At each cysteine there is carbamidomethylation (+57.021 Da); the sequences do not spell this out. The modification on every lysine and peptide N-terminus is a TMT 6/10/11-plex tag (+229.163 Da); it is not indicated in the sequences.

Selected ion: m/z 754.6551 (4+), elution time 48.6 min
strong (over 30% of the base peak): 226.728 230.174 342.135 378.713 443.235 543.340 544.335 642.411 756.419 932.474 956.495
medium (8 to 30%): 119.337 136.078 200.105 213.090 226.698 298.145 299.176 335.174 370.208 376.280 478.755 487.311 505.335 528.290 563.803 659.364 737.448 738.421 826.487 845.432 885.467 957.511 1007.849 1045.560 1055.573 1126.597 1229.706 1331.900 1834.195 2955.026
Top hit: SINPDEAVAYGAAVQAAILSGEGN[Ammonia-loss]EK (75%)
Explained peaks: 136.08 = Y immonium; 200.11 = int(GAA); 230.17 = whole tag; 299.18 = int(AVQ); 342.14 = int(PDE); 370.21 = int(AAVQ); 376.28 = y_1; 487.31 = y_2-H2O; 505.34 = y_2; 544.34 = b_3; 659.36 = y_4; 738.42 = b_5-H2O; 756.42 = b_5; 845.43 = y_6; 885.47 = b_6; 932.47 = y_7; 956.50 = b_7; 957.51 = b_7 M+1; 1045.56 = y_8; 1055.57 = b_8; 1126.60 = b_9

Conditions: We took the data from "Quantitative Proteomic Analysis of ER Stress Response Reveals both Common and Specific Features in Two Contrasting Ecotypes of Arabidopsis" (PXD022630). Species sampled: Arabidopsis thaliana. Recorded for this sample: material: whole seedlings. Protease: trypsin. Spectra were recorded on Q Exactive using HCD fragmentation.